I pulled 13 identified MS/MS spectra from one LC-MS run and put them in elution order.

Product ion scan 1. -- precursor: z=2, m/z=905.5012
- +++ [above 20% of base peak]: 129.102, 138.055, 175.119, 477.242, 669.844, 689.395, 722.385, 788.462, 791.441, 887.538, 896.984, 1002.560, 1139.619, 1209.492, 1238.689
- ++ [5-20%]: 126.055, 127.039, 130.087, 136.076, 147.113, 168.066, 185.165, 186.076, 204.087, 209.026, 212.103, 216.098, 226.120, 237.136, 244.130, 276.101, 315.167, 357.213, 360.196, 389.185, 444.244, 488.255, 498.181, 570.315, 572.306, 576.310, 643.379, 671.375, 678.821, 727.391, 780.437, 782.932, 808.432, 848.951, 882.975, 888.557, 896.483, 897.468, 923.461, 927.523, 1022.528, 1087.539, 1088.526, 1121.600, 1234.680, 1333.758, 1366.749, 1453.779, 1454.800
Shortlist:
- LDKSQVHDVVLVGGSTR [90%]
Peak identities:
| m/z | ion |
|---|---|
| 1139.619 | y11 |
| 1002.560 | y10 |
| 791.441 | y15^2 |
| 477.242 | y5 |
| 887.538 | y9 |
| 1238.689 | y12 |
| 175.119 | y1 |
| 896.984 | p-NH3^2 |
| 689.395 | y7 |
| 788.462 | y8 |
| 896.483 | p-H2O^2 |
| 671.375 | b6 |
| 576.310 | y6 |
| 727.391 | y14^2 |
| 1453.779 | y14 |
| 808.432 | b7 |
| 572.306 | b5 |
| 923.461 | b8 |
| 1121.600 | b10 |
| 1366.749 | y13 |
| 444.244 | b4 |
| 216.098 | SQ internal |
| 848.951 | y16^2 |
| 1022.528 | b9 |
| 1333.758 | b12 |
| 570.315 | y11^2 |
| 315.167 | SQV internal |
| 643.379 | a6 |
| 237.136 | VH internal |
| 1234.680 | b11 |
| 782.932 | y15-NH3^2 |
| 244.130 | DK internal |
| 780.437 | a7 |
| 357.213 | b3 |

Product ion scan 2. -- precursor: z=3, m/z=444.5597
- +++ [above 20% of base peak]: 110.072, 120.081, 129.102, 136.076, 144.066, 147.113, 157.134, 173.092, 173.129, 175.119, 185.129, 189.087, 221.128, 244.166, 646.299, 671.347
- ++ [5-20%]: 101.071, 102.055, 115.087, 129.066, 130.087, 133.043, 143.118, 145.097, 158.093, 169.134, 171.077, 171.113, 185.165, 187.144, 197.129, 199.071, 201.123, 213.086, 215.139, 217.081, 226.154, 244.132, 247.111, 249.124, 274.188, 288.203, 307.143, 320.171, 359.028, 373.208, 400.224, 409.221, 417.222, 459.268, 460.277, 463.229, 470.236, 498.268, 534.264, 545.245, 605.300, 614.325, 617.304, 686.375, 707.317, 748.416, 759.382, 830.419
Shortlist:
- DTLTAAITTHC(+57.02)K [99%]
Peak identities:
| m/z | ion |
|---|---|
| 129.102 | y1-H2O |
| 110.072 | imm. H |
| 147.113 | y1 |
| 189.087 | a2 |
| 646.299 | y5 |
| 686.375 | b7 |
| 130.087 | y1-NH3 |
| 307.143 | y2 |
| 830.419 | y7 |
| 759.382 | y6 |
| 217.081 | b2 |
| 244.132 | TAA internal |
| 545.245 | y4 |
| 199.071 | b2-H2O |
| 133.043 | imm. C(cam) |

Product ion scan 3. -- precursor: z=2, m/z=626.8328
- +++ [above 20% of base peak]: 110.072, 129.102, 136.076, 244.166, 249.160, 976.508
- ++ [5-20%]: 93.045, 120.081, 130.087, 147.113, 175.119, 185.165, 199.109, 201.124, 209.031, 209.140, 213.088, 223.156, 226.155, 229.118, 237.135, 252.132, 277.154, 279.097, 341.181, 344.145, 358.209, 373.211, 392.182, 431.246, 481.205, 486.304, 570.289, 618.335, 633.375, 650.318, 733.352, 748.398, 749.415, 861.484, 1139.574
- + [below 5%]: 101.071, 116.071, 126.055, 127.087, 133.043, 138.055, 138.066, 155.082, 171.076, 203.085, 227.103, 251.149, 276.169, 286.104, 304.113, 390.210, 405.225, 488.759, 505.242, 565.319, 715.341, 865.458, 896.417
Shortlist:
- LYDLDFKNPK [99%]
Peak identities:
| m/z | ion |
|---|---|
| 136.076 | imm. Y |
| 249.160 | a2 |
| 129.102 | y1-H2O |
| 244.166 | y2 |
| 976.508 | y8 |
| 392.182 | b3 |
| 358.209 | y3 |
| 748.398 | y6 |
| 147.113 | y1 |
| 201.124 | DL-CO internal |
| 633.375 | y5 |
| 277.154 | b2 |
| 130.087 | y1-NH3 |
| 344.145 | DLD internal |
| 861.484 | y7 |
| 120.081 | imm. F |
| 570.289 | y9^2 |
| 229.118 | DL internal |
| 486.304 | y4 |
| 279.097 | YD internal |
| 226.155 | y2-H2O |
| 431.246 | y7^2 |
| 341.181 | y3-NH3 |
| 1139.574 | y9 |
| 488.759 | y8^2 |
| 505.242 | DFKN internal |
| 276.169 | FK internal |

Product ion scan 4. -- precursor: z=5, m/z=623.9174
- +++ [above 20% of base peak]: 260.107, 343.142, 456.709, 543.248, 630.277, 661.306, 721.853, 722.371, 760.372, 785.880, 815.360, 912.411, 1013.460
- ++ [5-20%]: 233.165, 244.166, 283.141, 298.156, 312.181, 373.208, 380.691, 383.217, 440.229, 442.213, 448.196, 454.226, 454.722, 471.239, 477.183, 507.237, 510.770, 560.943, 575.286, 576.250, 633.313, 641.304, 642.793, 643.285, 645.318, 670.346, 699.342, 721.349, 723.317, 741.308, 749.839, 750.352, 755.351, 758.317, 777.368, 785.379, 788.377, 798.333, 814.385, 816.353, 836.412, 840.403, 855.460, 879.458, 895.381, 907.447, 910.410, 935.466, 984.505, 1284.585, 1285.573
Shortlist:
- ALSDHHVFLEGTLLKPNMVTPGQSC(+57.02)AHR [90%]
Peak identities:
| m/z | ion |
|---|---|
| 912.411 | y8 |
| 456.709 | y8^2 |
| 630.277 | y5 |
| 815.360 | y7 |
| 661.306 | b6 |
| 543.248 | y4 |
| 760.372 | b7 |
| 1013.460 | y9 |
| 343.142 | PNM internal |
| 454.226 | b8^2 |
| 907.447 | b8 |
| 244.166 | a3 |
| 645.318 | b12-H2O^2 |
| 283.141 | PGQ internal |
| 383.217 | y3 |
| 895.381 | y8-NH3 |
| 448.196 | y8-NH3^2 |
| 633.313 | a6 |
| 442.213 | PNMV internal |
| 575.286 | b10^2 |
| 643.285 | b6-H2O |
| 477.183 | SDHH internal |
| 471.239 | KPNM internal |
| 507.237 | y9^2 |
| 510.770 | b9^2 |
| 312.181 | y2 |
| 699.342 | y19^3 |
| 741.308 | y6-NH3 |
| 798.333 | y7-NH3 |
| 935.466 | b26^3 |
| 380.691 | b7^2 |

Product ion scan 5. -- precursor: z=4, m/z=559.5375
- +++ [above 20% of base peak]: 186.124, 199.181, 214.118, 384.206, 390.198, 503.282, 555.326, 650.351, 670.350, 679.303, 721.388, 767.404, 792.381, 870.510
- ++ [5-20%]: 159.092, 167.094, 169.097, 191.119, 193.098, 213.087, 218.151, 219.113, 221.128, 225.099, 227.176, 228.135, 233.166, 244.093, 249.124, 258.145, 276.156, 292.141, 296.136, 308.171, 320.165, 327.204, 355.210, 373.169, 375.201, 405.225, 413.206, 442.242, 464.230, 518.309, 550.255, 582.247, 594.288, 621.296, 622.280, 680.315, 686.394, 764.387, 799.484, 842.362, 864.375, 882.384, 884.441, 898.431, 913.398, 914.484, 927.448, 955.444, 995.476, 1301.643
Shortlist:
- NVIIWGNHSATQFPDISHAK [99%]
Peak identities:
| m/z | ion |
|---|---|
| 186.124 | a2 |
| 767.404 | y7 |
| 214.118 | b2 |
| 384.206 | y7^2 |
| 670.350 | y6 |
| 555.326 | y5 |
| 442.242 | y4 |
| 327.204 | b3 |
| 159.092 | imm. W |
| 914.484 | y8 |
| 355.210 | y3 |
| 621.296 | PDISHA internal |
| 375.201 | y7-H2O^2 |
| 1301.643 | y12 |
| 413.206 | PDIS internal |
| 296.136 | HSA internal |
| 898.431 | y16^2 |
| 218.151 | y2 |

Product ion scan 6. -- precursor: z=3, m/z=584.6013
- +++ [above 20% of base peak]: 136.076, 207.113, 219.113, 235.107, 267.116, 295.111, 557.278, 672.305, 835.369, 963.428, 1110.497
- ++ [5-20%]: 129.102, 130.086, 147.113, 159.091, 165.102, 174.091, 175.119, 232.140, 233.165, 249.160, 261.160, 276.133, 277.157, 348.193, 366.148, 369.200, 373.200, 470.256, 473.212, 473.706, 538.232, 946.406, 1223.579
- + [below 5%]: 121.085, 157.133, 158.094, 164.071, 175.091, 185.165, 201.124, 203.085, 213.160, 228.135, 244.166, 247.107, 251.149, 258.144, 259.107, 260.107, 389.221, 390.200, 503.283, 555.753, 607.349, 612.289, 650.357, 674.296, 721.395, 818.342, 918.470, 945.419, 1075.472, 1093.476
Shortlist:
- YMAYLFQYDSTHGR [99%]
Peak identities:
| m/z | ion |
|---|---|
| 136.076 | imm. Y |
| 267.116 | a2 |
| 835.369 | y7 |
| 557.278 | y5 |
| 235.107 | AY internal |
| 1110.497 | y9 |
| 963.428 | y8 |
| 672.305 | y6 |
| 207.113 | AY-CO internal |
| 295.111 | b2 |
| 366.148 | b3 |
| 249.160 | YL-CO internal |
| 348.193 | AYL internal |
| 233.165 | LF-CO internal |
| 473.706 | y8-NH3^2 |
| 946.406 | y8-NH3 |
| 175.119 | y1 |
| 276.133 | FQ internal |
| 232.140 | y2 |
| 277.157 | YL internal |
| 369.200 | y3 |
| 1223.579 | y10 |
| 473.212 | y8-H2O^2 |
| 261.160 | LF internal |
| 203.085 | MA internal |
| 555.753 | y9^2 |
| 945.419 | y8-H2O |
| 175.091 | MA-CO internal |
| 818.342 | y7-NH3 |
| 158.094 | y1-NH3 |
| 612.289 | y10^2 |
| 1093.476 | y9-NH3 |
| 389.221 | LFQ internal |

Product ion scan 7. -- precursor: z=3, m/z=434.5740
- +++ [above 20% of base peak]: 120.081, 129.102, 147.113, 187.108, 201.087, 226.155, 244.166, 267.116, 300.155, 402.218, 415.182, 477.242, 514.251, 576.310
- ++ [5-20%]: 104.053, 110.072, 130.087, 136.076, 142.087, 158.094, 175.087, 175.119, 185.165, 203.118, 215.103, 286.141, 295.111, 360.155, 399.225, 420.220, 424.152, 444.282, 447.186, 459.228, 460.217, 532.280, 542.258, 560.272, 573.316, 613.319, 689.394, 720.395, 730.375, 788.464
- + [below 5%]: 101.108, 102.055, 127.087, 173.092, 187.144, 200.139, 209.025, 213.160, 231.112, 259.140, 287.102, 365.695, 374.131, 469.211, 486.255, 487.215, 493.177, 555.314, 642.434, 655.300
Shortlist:
- DVAEVVLVGGSTR [99%]
Peak identities:
| m/z | ion |
|---|---|
| 477.242 | y5 |
| 187.108 | a2 |
| 576.310 | y6 |
| 415.182 | b4 |
| 514.251 | b5 |
| 300.155 | VAE internal |
| 689.394 | y7 |
| 175.119 | y1 |
| 420.220 | y4 |
| 215.103 | b2 |
| 286.141 | b3 |
| 399.225 | VAEV internal |
| 460.217 | y5-NH3 |
| 788.464 | y8 |
| 158.094 | y1-NH3 |
| 459.228 | y5-H2O |
| 613.319 | b6 |
| 486.255 | a5 |
| 259.140 | y2-NH3 |
| 102.055 | imm. E |

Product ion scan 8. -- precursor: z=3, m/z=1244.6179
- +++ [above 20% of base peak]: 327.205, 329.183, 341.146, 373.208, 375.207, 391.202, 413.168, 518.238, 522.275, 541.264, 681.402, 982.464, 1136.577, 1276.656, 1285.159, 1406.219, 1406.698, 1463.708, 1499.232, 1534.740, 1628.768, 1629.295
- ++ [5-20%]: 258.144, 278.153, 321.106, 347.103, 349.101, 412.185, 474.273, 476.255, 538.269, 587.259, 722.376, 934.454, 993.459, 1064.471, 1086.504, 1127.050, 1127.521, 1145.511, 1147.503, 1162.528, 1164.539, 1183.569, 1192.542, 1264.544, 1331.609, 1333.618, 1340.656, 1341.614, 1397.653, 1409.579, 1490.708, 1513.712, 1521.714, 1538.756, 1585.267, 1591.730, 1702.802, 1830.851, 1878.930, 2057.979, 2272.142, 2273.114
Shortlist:
- SQIFSTAADNQPTVTIQVYEGERPMTADNHLLGK [90%]
Peak identities:
| m/z | ion |
|---|---|
| 1285.159 | y23^2 |
| 329.183 | b3 |
| 541.264 | y10-H2O^2 |
| 1463.708 | y26^2 |
| 1136.577 | y20^2 |
| 681.402 | y6 |
| 1406.219 | y25^2 |
| 1276.656 | y23-NH3^2 |
| 1499.232 | y27^2 |
| 1534.740 | y28^2 |
| 1628.768 | y30^2 |
| 1490.708 | y27-NH3^2 |
| 1340.656 | y24-NH3^2 |
| 1145.511 | b11-H2O |
| 1830.851 | y16 |
| 1538.756 | y14 |
| 1521.714 | y14-NH3 |
| 476.255 | b4 |
| 2057.979 | y18 |
| 1585.267 | y29^2 |
| 2272.142 | y20 |

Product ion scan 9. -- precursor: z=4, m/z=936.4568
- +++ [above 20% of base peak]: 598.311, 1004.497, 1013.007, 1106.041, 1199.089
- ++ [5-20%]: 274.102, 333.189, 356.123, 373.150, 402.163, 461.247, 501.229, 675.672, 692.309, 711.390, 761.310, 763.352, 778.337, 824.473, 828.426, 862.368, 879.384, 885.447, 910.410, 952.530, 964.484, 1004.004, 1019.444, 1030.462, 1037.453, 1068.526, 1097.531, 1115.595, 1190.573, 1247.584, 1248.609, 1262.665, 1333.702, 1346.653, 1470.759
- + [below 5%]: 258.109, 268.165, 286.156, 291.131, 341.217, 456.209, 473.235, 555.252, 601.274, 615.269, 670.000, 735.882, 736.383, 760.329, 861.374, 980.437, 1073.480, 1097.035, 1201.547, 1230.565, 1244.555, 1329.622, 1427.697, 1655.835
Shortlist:
- SGEQVNYTTGPIVWGEPGTNGQHAFYQLIHQGTR [99%]
Peak identities:
| m/z | ion |
|---|---|
| 1013.007 | y18^2 |
| 1106.041 | y20^2 |
| 598.311 | y5 |
| 1199.089 | y21^2 |
| 1004.497 | y18-NH3^2 |
| 1262.665 | y10 |
| 1333.702 | y11 |
| 711.390 | y6 |
| 1115.595 | y9 |
| 675.672 | y18^3 |
| 1470.759 | y12 |
| 1248.609 | y22^2 |
| 778.337 | b7 |
| 461.247 | y4 |
| 402.163 | b4 |
| 501.229 | b5 |
| 824.473 | y7 |
| 1190.573 | y21-NH3^2 |
| 952.530 | y8 |
| 1037.453 | b10 |
| 1097.531 | y20-NH3^2 |
| 333.189 | y3 |
| 1004.004 | y18-H2O^2 |
| 1068.526 | y19-H2O^2 |
| 964.484 | y17^2 |
| 1247.584 | b12 |
| 274.102 | b3 |
| 1019.444 | b10-H2O |
| 761.310 | b7-NH3 |
| 828.426 | y14^2 |
| 373.150 | WGE internal |
| 1346.653 | b13 |
| 885.447 | y15^2 |
| 879.384 | b8 |
| 862.368 | b8-NH3 |
| 615.269 | b6 |
| 555.252 | PGTNGQ internal |
| 268.165 | GPI internal |
| 736.383 | y12^2 isotope |
| 735.882 | y12^2 |
| 1329.622 | b13-NH3 |
| 980.437 | b9 |
| 473.235 | a5 |
| 760.329 | b7-H2O |
| 1655.835 | y14 |
| 861.374 | b8-H2O |
| 286.156 | VW internal |
| 258.109 | EQ internal |
| 1230.565 | b12-NH3 |
| 1097.035 | y20-H2O^2 |

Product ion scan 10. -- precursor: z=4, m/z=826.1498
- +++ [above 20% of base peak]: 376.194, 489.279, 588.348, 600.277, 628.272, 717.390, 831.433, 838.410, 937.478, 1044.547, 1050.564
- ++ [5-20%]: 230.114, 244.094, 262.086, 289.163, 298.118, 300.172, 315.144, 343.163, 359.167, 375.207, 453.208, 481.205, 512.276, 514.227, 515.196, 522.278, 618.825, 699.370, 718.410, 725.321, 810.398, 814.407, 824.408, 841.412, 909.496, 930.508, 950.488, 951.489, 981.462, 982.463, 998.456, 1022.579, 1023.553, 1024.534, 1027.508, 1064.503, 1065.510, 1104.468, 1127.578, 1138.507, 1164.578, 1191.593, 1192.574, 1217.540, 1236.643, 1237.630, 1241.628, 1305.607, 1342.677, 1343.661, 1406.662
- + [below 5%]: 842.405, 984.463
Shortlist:
- LDDHFPLVIWQTGSGTQTNM(+15.99)NVNEVISNR [99%]
Peak identities:
| m/z | ion |
|---|---|
| 831.433 | y7 |
| 937.478 | b8 |
| 1050.564 | b9 |
| 376.194 | y3 |
| 628.272 | b5 |
| 489.279 | y4 |
| 588.348 | y5 |
| 838.410 | b7 |
| 1044.547 | y9 |
| 717.390 | y6 |
| 600.277 | a5 |
| 930.508 | y8 |
| 315.144 | WQ internal |
| 481.205 | b4 |
| 1236.643 | b10 |
| 814.407 | y7-NH3 |
| 725.321 | b6 |
| 300.172 | IW internal |
| 1241.628 | y11-CH4SO |
| 230.114 | QT internal |
| 1406.662 | y12 |
| 1127.578 | y10-CH4SO |
| 1342.677 | y12-CH4SO |
| 343.163 | VNE internal |
| 244.094 | NE internal |
| 289.163 | y2 |
| 618.825 | b10^2 |
| 359.167 | y3-NH3 |
| 453.208 | a4 |
| 262.086 | NM(+15.99) internal |

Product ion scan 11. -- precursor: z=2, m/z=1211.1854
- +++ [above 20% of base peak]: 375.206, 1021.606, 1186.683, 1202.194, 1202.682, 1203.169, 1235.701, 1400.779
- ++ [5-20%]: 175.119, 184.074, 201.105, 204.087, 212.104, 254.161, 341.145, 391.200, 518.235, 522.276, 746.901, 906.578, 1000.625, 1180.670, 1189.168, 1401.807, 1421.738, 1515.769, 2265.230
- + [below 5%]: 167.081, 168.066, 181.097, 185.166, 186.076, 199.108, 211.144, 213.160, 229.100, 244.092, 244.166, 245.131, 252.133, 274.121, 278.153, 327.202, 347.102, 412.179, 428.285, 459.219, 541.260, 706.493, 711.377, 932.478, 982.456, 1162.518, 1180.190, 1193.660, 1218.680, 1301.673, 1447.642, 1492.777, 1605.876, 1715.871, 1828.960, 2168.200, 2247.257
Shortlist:
- RPLLIIAEDVDGEALTTLVLNR [99%]
Peak identities:
| m/z | ion |
|---|---|
| 1202.682 | p-NH3^2 |
| 1186.683 | y11 |
| 1202.194 | p-H2O^2 |
| 1235.701 | b11 |
| 1021.606 | b9 |
| 1400.779 | y13 |
| 175.119 | y1 |
| 254.161 | b2 |
| 1000.625 | y9 |
| 1421.738 | b13 |
| 2265.230 | y21 |
| 746.901 | b14^2 |
| 906.578 | b8 |
| 2247.257 | b21 |
| 1828.960 | y17 |
| 2168.200 | y20 |
| 185.166 | LV-CO internal |
| 1218.680 | b11-NH3 |
| 1715.871 | y16 |
| 213.160 | LV internal |
| 1492.777 | b14 |
| 327.202 | VLN internal |
| 711.377 | b13^2 |
| 1605.876 | b15 |
| 706.493 | b6 |
| 211.144 | PL internal |

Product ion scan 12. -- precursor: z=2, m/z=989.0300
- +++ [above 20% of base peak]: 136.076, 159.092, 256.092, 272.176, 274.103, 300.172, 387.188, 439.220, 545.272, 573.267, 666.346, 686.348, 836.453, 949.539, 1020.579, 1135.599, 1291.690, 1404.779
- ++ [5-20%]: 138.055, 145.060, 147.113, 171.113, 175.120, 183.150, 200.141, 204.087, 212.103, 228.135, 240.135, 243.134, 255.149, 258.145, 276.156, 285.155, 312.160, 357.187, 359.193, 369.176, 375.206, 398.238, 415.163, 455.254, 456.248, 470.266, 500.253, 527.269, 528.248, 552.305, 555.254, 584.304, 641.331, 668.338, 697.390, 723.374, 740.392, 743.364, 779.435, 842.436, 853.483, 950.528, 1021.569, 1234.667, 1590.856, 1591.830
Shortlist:
- GSELWLGVDALGLNIYEK [90%]
Peak identities:
| m/z | ion |
|---|---|
| 1291.690 | y12 |
| 836.453 | y7 |
| 1404.779 | y13 |
| 1135.599 | y10 |
| 256.092 | b3-H2O |
| 274.103 | b3 |
| 159.092 | imm. W |
| 666.346 | y5 |
| 439.220 | y3 |
| 573.267 | b5 |
| 387.188 | b4 |
| 1020.579 | y9 |
| 136.076 | imm. Y |
| 300.172 | LW internal |
| 949.539 | y8 |
| 272.176 | LW-CO internal |
| 545.272 | a5 |
| 686.348 | b6 |
| 147.113 | y1 |
| 552.305 | y4 |
| 369.176 | b4-H2O |
| 1234.667 | y11 |
| 555.254 | b5-H2O |
| 243.134 | EL internal |
| 258.145 | y2-H2O |
| 145.060 | b2 |
| 1590.856 | y14 |
| 779.435 | y6 |
| 668.338 | b6-H2O |
| 228.135 | LN internal |
| 359.193 | a4 |
| 285.155 | GLN internal |
| 842.436 | b8 |
| 276.156 | y2 |
| 200.141 | LN-CO internal |
| 398.238 | LGLN internal |
| 171.113 | LG internal |
| 743.364 | b7 |

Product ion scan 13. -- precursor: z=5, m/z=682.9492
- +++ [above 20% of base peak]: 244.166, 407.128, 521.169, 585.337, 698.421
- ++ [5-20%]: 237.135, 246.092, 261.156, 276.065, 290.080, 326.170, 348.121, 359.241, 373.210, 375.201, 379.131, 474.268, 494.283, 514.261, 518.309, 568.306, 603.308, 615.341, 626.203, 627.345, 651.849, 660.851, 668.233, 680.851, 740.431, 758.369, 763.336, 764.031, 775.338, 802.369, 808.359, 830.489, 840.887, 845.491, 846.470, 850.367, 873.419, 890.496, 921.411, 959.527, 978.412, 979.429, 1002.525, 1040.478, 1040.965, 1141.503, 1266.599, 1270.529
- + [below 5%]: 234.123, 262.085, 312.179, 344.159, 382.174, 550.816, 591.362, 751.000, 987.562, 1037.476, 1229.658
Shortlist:
- ILGAHVIGPNAGEMIAEAVIALEYGASC(+57.02)EDIAR [90%]
Peak identities:
| m/z | ion |
|---|---|
| 615.341 | b13^2 |
| 850.367 | y7 |
| 978.412 | y9 |
| 1141.503 | y10 |
| 763.336 | y6 |
| 680.851 | b14^2 |
| 603.308 | y5 |
| 474.268 | y4 |
| 359.241 | y3 |
| 1270.529 | y11 |
| 921.411 | y8 |
| 1229.658 | b13 |
| 550.816 | b12^2 |
| 382.174 | y6^2 |
| 591.362 | b6 |

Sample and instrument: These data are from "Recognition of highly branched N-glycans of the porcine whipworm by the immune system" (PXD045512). Sample species: Trichuris suis. The study characterises N-glycans of the porcine whipworm Trichuris suis and tests their recognition by lectins, C-reactive protein and infected pig sera using a natural glycan microarray. The deposited LC-MS/MS run is a proteomic identification of a selected SDS-PAGE gel band from worm material. The proteins were cleaved with trypsin. These spectra were measured on Q Exactive.